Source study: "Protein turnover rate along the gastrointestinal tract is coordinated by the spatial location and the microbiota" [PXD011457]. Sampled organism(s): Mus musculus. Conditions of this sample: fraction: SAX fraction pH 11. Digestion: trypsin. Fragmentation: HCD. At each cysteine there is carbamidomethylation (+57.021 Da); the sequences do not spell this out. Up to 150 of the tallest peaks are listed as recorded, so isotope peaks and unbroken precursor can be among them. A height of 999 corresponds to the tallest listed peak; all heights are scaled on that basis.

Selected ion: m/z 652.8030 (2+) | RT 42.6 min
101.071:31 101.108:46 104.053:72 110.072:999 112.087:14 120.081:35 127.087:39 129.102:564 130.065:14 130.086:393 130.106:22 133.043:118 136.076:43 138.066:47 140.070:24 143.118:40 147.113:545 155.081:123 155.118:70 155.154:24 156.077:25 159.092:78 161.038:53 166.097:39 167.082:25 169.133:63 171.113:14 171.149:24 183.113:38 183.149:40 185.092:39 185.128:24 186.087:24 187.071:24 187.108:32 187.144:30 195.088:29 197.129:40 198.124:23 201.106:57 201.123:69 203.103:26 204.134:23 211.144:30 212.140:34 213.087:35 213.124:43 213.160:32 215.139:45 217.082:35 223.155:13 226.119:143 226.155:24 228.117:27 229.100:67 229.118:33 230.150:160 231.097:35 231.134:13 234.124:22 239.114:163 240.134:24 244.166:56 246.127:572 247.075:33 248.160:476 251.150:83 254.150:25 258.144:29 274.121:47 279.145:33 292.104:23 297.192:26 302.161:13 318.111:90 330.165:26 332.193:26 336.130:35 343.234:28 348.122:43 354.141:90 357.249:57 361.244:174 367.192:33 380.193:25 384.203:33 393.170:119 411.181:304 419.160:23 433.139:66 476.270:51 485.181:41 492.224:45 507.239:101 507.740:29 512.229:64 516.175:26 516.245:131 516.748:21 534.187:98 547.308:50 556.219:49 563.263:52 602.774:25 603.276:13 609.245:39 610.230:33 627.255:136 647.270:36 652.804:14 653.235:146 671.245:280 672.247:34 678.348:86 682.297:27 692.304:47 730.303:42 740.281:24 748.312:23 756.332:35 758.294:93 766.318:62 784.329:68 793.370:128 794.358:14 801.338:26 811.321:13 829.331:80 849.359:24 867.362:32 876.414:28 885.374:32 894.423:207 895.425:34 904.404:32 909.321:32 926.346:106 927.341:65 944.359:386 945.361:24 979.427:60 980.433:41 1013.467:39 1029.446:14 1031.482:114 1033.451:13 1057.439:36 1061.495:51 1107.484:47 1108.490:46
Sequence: CLHTDMADITK - very high, 99%
Mods: only the fixed ones | Elemental formula: C53H89N15O19S2 | Monoisotopic mass: 1303.5901 Da | Explained intensity: 68% | Cleavages seen: 9 of 10 | Source protein: N-acetyltransferase 8 (Nat8, Q9JIY7) | Precursor neutral mass: 1303.591 Da | Order taken from the database: C1-L2
What each peak is: 101.108 (Imm-K) | 104.053 (Imm-M) | 110.072 (Imm-H) | 129.102 (y(1)-H2O) | 130.086 (y(1)-NH3) | 130.106 (y(1)-H2O isotope) | 133.043 (a(1)) | 147.113 (y(1)) | 187.071 (AD internal) | 187.144 (IT-CO internal) | 197.129 (IT-H2O internal) | 201.123 (DI-CO internal) | 215.139 (IT internal) | 217.082 (TD internal) | 223.155 (LH-CO internal) | 229.118 (DI internal) | 230.150 (y(2)-H2O) | 231.134 (y(2)-NH3) | 239.114 (HT internal) | 246.127 (a(2)) | 247.075 (DM internal) | 248.160 (y(2)) | 251.150 (LH internal) | 274.121 (b(2)) | 318.111 (DMA internal) | 330.165 (DIT internal) | 336.130 (HTD-H2O internal) | 343.234 (y(3)-H2O) | 348.122 (TDM internal) | 354.141 (HTD internal) | 361.244 (y(3)) | 393.170 (b(3)-H2O) | 411.181 (b(3)) | 419.160 (TDMA internal) | 433.139 (DMAD internal) | 476.270 (y(4)) | 485.181 (HTDM internal) | 507.239 (y(9)-H2O++) | 507.740 (y(9)-H2O++ isotope) | 512.229 (b(4)) | 516.245 (y(9)++) | 516.748 (y(9)++ isotope) | 547.308 (y(5)) | 609.245 (b(5)-H2O) | 627.255 (b(5)) | 652.804 (prec++) | 678.348 (y(6)) | 730.303 (a(6)) | 740.281 (b(6)-H2O) | 758.294 (b(6)) | 793.370 (y(7)) | 801.338 (a(7)) | 811.321 (b(7)-H2O) | 829.331 (b(7)) | 876.414 (y(8)-H2O) | 894.423 (y(8)) | 895.425 (y(8) isotope) | 926.346 (b(8)-H2O) | 944.359 (b(8)) | 945.361 (b(8) isotope) | 1013.467 (y(9)-H2O) | 1029.446 (a(9)) | 1031.482 (y(9)) | 1057.439 (b(9))